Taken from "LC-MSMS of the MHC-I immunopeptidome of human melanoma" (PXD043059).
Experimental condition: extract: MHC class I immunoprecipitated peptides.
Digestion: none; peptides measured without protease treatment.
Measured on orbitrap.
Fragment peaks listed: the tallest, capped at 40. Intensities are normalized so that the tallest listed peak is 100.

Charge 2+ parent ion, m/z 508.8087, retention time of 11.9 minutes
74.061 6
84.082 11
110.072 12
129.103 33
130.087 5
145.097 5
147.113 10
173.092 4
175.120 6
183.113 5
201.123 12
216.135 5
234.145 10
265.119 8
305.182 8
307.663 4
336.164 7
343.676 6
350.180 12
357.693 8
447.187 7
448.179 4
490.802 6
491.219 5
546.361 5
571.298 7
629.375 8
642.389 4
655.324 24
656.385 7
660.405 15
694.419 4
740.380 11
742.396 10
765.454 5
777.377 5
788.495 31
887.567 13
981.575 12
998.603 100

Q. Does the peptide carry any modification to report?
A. Nope.

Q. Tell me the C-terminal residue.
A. Lysine (K).

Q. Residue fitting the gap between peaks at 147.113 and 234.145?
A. Observed 87.032, residue mass 87.032, matched to serine (S).

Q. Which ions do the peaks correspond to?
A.
147.113,y1
234.145,y2
305.182,y3
546.361,y5
660.405,y6
788.495,y7
887.567,y8
129.103,y1-H2O
130.087,y1-NH3
216.135,y2-H2O
642.389,y6-H2O
694.419,b6-H2O
201.123,a2
84.082,immonium K-NH3

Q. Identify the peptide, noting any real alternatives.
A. EVKNKIASK
Estimated confidence: 99%

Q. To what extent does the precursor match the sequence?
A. m/z (calc) = 508.8086; error = +0.2 ppm.

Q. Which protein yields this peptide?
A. Calponin-3 (CNN3, Q15417), residues 15 to 23.